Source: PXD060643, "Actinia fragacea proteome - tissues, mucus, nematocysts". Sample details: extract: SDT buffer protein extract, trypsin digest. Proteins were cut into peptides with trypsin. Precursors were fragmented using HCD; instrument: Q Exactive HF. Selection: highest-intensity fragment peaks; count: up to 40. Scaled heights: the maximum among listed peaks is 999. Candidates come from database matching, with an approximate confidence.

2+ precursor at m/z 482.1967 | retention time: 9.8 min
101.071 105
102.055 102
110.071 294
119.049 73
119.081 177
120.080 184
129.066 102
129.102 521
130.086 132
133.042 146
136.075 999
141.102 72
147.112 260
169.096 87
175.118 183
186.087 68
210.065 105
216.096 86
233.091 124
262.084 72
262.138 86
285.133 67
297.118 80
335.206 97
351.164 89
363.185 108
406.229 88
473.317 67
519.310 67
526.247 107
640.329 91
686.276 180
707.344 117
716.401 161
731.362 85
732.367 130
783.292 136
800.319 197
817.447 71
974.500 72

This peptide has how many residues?
7 residues.

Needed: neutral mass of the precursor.
962.379 Da. Working: subtract the proton mass 1.00728 from the m/z, then multiply by 2.

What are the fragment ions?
{"147.112": "y1", "262.138": "y2", "363.185": "y3", "526.247": "y4", "686.276": "y5", "800.319": "y6", "129.102": "y1-H2O", "130.086": "y1-NH3", "783.292": "y6-NH3", "133.042": "immonium C(cam)", "136.075": "immonium Y"}

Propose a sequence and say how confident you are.
- YNC[Carbamidomethyl]YTDK (prob. 99%)

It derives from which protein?
Uncharacterized protein LOC116302910 (LOC116302910, A0A6P8INU6, Actinia tenebrosa), residues 104 to 110.

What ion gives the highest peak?
The ion observed at m/z 136.075 is immonium Y. It represents the immonium ion of tyrosine.

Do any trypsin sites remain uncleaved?
Zero.